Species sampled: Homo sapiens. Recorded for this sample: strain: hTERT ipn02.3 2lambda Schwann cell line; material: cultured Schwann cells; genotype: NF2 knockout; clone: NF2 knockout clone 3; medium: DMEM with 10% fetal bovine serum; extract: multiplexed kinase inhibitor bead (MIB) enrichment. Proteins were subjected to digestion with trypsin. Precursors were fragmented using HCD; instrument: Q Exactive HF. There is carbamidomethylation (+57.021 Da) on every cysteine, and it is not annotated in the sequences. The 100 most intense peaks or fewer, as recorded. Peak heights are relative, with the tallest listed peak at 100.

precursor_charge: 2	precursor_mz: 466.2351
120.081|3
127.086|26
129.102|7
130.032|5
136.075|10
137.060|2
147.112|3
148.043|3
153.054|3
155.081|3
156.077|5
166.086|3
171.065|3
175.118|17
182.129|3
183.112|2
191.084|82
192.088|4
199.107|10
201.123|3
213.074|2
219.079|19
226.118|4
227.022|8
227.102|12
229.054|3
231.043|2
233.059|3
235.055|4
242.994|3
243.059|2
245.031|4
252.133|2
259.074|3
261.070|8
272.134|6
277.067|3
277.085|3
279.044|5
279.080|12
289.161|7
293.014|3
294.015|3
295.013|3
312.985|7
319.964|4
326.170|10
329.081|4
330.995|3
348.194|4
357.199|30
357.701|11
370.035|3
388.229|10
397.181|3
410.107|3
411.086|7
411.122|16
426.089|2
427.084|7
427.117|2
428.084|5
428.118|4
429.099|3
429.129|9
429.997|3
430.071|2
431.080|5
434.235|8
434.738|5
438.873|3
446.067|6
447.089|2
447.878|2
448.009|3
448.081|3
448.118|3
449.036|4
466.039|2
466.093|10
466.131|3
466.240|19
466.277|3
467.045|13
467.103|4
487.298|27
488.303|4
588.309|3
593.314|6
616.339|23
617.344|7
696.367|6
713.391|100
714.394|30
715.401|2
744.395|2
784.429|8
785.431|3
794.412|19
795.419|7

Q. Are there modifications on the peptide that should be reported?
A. Yes. What should be reported: oxidation on M1.

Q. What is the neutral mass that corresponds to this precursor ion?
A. (m/z − 1.00728) × 2 = 930.456 Da.

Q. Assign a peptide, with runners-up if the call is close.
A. M(+15.99)APEVVNR
Probability: 99%

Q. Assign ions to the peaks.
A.
175.118,y_1
289.161,y_2
388.229,y_3
487.298,y_4
616.339,y_5
713.391,y_6
357.199,y_6++
784.429,y_7
219.079,b_2
272.134,y_2-NH3
696.367,y_6-NH3
348.194,y_6-H2O++
155.081,b_2-CH4SO
252.133,b_3-CH4SO
191.084,a_2
434.235,prec-CH4SO++
199.107,PE-CO internal
227.102,PE internal
326.170,PEV internal
192.088,a_2 iso1
357.701,y_6++ iso1
434.738,prec-CH4SO++ iso1
488.303,y_4 iso1
617.344,y_5 iso1
714.394,y_6 iso1
715.401,y_6 iso2
785.431,y_7 iso1

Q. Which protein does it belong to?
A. Ribosomal protein S6 kinase alpha-6 (RPS6KA6, Q9UK32), residues 240 to 247; number of other genes with the same peptide: 3.

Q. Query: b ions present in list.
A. b2.

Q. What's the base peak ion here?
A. m/z: 713.391 | Ion: y_6 | Description: the last 6 residues (PEVVNR), charge 1+

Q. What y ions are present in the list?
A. y1, y2, y3, y4, y5, y6 and y7.